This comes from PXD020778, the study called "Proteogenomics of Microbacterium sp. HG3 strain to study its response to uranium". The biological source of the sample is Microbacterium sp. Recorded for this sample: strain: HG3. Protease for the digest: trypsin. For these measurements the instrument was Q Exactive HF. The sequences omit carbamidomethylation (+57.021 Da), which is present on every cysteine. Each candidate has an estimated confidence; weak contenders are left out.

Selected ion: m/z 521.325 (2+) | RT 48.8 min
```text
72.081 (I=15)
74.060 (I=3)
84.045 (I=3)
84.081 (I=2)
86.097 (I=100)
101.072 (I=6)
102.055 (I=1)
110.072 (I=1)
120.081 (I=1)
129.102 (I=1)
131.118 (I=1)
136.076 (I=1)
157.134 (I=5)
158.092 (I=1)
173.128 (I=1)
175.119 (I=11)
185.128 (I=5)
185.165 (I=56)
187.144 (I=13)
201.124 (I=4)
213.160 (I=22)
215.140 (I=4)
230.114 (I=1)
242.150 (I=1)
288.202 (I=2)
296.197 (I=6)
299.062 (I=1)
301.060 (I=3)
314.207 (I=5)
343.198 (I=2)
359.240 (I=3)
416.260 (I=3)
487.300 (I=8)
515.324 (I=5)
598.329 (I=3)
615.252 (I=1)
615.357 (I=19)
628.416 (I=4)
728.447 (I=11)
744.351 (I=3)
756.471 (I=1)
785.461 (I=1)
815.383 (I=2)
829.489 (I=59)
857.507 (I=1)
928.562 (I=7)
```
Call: IVTLQQALR
Confidence: confident
Modifications: none | Theoretical neutral mass: 1040.6342 Da | Intensity explained: 91% | Measured neutral mass: 1040.635 Da | Stretches of unproven order: none
Peak identities:
```text
72.081 (I=15) = Imm-V
74.060 (I=3) = Imm-T
84.045 (I=3) = Imm-Q-NH3
84.081 (I=2) = ?
86.097 (I=100) = Imm-L/I
101.072 (I=6) = Imm-Q
102.055 (I=1) = ?
110.072 (I=1) = ?
120.081 (I=1) = ?
129.102 (I=1) = ?
131.118 (I=1) = ?
136.076 (I=1) = ?
157.134 (I=5) = int AL-CO
158.092 (I=1) = y1-NH3
173.128 (I=1) = int VT-CO
175.119 (I=11) = y1
185.128 (I=5) = int AL
185.165 (I=56) = a2
187.144 (I=13) = int TL-CO
201.124 (I=4) = int VT
213.160 (I=22) = b2
215.140 (I=4) = int TL
230.114 (I=1) = ?
242.150 (I=1) = int LQ
288.202 (I=2) = y2
296.197 (I=6) = b3-H2O
299.062 (I=1) = ?
301.060 (I=3) = ?
314.207 (I=5) = b3
343.198 (I=2) = int TLQ
359.240 (I=3) = y3
416.260 (I=3) = ?
487.300 (I=8) = y4
515.324 (I=5) = ?
598.329 (I=3) = y5-NH3
615.252 (I=1) = ?
615.357 (I=19) = y5
628.416 (I=4) = ?
728.447 (I=11) = y6
744.351 (I=3) = ?
756.471 (I=1) = ?
785.461 (I=1) = ?
815.383 (I=2) = ?
829.489 (I=59) = y7
857.507 (I=1) = ?
928.562 (I=7) = y8
```